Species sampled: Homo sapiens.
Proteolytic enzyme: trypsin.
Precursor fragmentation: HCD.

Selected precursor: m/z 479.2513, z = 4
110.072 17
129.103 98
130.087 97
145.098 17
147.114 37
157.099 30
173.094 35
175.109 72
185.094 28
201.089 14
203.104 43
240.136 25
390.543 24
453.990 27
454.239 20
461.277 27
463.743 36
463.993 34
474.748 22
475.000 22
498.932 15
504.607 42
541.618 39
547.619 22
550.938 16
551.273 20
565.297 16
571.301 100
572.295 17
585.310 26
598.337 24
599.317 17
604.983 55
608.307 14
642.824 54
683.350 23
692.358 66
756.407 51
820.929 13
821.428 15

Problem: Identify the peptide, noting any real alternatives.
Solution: TTAEKVDSVRNDHGGTVK - 0.99

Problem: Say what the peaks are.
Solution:
y1: 147.114
y5: 461.277
y6: 598.337
y11²⁺: 585.310
y11³⁺: 390.543
y12²⁺: 642.824
y13²⁺: 692.358
y14²⁺: 756.407
y14³⁺: 504.607
y15²⁺: 820.929
y15³⁺: 547.619
y16³⁺: 571.301
y17³⁺: 604.983
y17⁴⁺: 453.990
b2: 203.104
y1-H2O: 129.103
y1-NH3: 130.087
y13-H2O²⁺: 683.350
b2-H2O: 185.094
a2: 175.109
p-H2O⁴⁺: 474.748
p-NH3⁴⁺: 475.000
TA-CO internal: 145.098
TA internal: 173.094
AE internal: 201.089
H immonium: 110.072
y17⁴⁺+i: 454.239
y15²⁺+i: 821.428